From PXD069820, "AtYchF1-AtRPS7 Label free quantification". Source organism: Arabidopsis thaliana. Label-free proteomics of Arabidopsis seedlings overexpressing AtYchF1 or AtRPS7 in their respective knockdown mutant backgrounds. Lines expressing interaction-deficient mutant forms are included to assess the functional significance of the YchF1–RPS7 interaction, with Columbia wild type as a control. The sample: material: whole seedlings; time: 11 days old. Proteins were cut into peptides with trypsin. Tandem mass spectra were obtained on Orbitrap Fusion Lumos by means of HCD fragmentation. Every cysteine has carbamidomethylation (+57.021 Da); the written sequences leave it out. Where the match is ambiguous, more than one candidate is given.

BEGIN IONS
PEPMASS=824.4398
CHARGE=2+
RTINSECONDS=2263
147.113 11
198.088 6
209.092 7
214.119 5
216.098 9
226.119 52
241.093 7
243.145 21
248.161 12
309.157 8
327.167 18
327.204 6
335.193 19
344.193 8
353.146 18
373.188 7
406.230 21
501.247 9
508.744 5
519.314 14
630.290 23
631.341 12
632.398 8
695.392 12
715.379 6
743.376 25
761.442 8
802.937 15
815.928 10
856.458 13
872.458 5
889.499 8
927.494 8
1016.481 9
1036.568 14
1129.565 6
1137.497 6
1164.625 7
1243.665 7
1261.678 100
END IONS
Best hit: (carb)-TNKPQFQEIIASTK, moderate, 70%; TNK(carb)PQFQEIIASTK, very low, 15%
From protein: ATP synthase subunit alpha, chloroplastic (atpA, P56757)
Residues: 467-480
Measured neutral mass: 1646.865 Da
Ion assignments, assuming the first:
- 147.113: y1+
- 226.119: int. PQ
- 241.093: b2-H2O+
- 243.145: int. NK
- 248.161: y2+
- 335.193: y3+
- 373.188: int. PQF
- 406.230: y4+
- 501.247: int. PQFQ
- 508.744: b8++
- 519.314: y5+
- 630.290: int. PQFQE
- 631.341: y11++
- 632.398: y6+
- 695.392: y12++
- 743.376: int. PQFQEI
- 761.442: y7+
- 815.928: p-NH3++
- 889.499: y8+
- 1016.481: b8+
- 1036.568: y9+
- 1129.565: b9+
- 1164.625: y10+
- 1243.665: y11-H2O+
- 1261.678: y11+